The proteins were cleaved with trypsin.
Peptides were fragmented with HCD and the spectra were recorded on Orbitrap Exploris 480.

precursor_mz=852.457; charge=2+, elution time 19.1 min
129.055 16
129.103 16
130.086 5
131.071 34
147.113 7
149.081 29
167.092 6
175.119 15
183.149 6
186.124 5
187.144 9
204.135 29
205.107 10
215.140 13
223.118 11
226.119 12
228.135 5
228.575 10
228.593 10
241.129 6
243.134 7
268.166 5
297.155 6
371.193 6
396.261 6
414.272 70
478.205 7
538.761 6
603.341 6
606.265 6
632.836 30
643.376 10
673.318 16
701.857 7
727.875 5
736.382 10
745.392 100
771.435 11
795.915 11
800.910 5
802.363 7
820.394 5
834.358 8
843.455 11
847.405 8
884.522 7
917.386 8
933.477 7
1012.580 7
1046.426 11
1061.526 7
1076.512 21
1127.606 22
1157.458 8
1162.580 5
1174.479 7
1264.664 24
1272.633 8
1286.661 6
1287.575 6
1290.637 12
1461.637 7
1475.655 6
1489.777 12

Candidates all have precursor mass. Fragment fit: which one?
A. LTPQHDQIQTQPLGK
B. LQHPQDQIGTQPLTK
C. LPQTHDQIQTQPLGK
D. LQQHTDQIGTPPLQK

A - LTPQHDQIQTQPLGK. The number of matched b and y ions is 19 for A, 3 for B, 16 for C and 2 for D.

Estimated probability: 99%
Marked peaks: y13^2+ (745.39), y4 (414.27), y11^2+ (632.84), y2 (204.14), y11 (1264.66), y10 (1127.61), y1-H2O (129.10), b2 (215.14), y13 (1489.78), int(PQ) (226.12), b11 (1290.64), y14^2+ (795.92), parent-H2O^2+ (843.46), y7 (771.44), y13-H2O^2+ (736.38), y6 (643.38), a2 (187.14), b11-H2O (1272.63), int(PQHD) (478.21), b9 (1061.53), y1 (147.11), y8 (884.52), b8 (933.48), y9 (1012.58), y4-H2O (396.26), int(PQHDQ) (606.27), y1-NH3 (130.09), b10 (1162.58), int(PLG) (268.17), b7 (820.39), y2-H2O (186.12)